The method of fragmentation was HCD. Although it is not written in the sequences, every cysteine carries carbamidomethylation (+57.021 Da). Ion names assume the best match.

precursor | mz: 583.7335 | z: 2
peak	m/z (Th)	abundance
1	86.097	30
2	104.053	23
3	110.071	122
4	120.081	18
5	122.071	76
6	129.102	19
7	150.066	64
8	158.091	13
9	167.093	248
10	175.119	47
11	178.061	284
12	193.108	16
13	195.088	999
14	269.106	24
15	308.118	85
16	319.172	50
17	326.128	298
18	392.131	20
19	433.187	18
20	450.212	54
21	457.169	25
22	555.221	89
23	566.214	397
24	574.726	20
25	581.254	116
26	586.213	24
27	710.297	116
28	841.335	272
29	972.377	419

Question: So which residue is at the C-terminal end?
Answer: Arginine [R].

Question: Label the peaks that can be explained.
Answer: 104.05 [imm. M], 110.07 [imm. H], 158.09 [y1-NH3], 167.09 [a2], 175.12 [y1], 195.09 [b2], 269.11 [internal HM], 308.12 [b3-H2O], 319.17 [y3], 326.13 [b3], 392.13 [internal MME], 433.19 [y4-NH3], 450.21 [y4], 457.17 [b4], 555.22 [y9++], 574.73 [precursor-H2O++], 581.25 [y5], 586.21 [b5], 710.30 [y6], 841.34 [y7], 972.38 [y8]

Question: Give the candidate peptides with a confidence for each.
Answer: GHMMEMMGSR [high]

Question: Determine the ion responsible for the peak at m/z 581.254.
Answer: mz=581.254; ion=y5; description=the last 5 residues (MMGSR), charge 1+